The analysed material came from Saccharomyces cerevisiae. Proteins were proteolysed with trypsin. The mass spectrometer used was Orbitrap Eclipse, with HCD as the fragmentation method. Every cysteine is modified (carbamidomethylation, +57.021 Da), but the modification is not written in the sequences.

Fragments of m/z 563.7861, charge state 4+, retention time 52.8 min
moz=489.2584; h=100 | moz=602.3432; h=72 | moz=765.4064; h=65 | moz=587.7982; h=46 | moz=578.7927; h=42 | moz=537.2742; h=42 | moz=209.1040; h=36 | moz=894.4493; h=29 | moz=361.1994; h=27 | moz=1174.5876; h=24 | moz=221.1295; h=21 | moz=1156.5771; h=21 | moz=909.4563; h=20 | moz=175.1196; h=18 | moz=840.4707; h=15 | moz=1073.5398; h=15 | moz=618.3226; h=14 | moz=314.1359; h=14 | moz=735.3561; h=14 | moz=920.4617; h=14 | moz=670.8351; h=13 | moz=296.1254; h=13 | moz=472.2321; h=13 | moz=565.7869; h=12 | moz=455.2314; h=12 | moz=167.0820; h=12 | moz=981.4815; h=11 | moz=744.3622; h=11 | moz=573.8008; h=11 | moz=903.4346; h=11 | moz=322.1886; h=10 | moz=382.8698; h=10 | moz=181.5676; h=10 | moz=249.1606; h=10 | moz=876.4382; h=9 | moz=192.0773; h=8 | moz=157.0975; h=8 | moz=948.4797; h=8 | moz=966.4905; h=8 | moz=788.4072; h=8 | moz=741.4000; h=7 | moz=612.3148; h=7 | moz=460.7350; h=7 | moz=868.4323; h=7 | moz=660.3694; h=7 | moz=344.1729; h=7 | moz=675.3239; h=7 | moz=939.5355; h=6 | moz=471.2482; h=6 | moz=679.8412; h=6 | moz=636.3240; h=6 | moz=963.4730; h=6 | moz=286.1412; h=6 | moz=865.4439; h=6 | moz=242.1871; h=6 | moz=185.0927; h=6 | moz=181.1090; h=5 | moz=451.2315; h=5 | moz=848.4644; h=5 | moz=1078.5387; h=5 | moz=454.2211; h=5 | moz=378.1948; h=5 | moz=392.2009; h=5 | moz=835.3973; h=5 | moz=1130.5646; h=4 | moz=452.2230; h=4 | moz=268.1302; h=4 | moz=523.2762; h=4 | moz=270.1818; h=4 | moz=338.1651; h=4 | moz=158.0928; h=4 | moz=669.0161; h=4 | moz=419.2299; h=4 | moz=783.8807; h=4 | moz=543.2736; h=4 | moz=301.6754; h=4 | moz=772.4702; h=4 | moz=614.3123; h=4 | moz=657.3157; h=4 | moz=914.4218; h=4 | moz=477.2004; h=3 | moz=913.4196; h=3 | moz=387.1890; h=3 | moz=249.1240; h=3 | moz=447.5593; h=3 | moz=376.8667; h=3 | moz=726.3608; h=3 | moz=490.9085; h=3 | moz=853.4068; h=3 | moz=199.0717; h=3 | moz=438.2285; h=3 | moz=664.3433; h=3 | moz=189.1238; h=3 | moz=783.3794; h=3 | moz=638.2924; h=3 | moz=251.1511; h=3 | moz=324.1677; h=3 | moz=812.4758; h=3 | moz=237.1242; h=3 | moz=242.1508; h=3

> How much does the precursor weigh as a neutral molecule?
2251.115 Da, calculated as (m/z − 1.00728) × 4.

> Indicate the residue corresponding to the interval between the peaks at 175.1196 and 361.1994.
Taking the difference yields 186.0798, in agreement with tryptophan (W), residue mass 186.0793.

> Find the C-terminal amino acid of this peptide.
Arginine, i.e. R.

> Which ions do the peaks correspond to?
175.1196	y_1
361.1994	y_2
489.2584	y_3
602.3432	y_4
301.6754	y_4(2+)
765.4064	y_5
894.4493	y_6
981.4815	y_7
1078.5387	y_8
209.1040	b_2
322.1886	b_3
451.2315	b_4
675.3239	b_6
338.1651	b_6(2+)
788.4072	b_7
903.4346	b_8
452.2230	b_8(2+)
1073.5398	b_9
537.2742	b_9(2+)
1174.5876	b_10
587.7982	b_10(2+)
392.2009	b_10(3+)
636.3240	b_11(2+)
679.8412	b_12(2+)
744.3622	b_13(2+)
158.0928	y_1-NH3
344.1729	y_2-NH3
471.2482	y_3-H2O
472.2321	y_3-NH3
876.4382	y_6-H2O
963.4730	y_7-H2O
657.3157	b_6-H2O
1156.5771	b_10-H2O
578.7927	b_10-H2O(2+)
670.8351	b_12-H2O(2+)
735.3561	b_13-H2O(2+)
181.1090	a_2
157.0975	int. PS-CO
167.0820	int. PS-H2O
185.0927	int. PS
242.1508	int. IQ
251.1511	int. HI
286.1412	int. DK[+42.0106]
296.1254	int. PSE-H2O
314.1359	int. PSE
387.1890	int. DK[+42.0106]T
477.2004	int. PSEY

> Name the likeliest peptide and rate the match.
  AHIESHLDK[+42.0106]TPSEYIQWR: near certain, 99%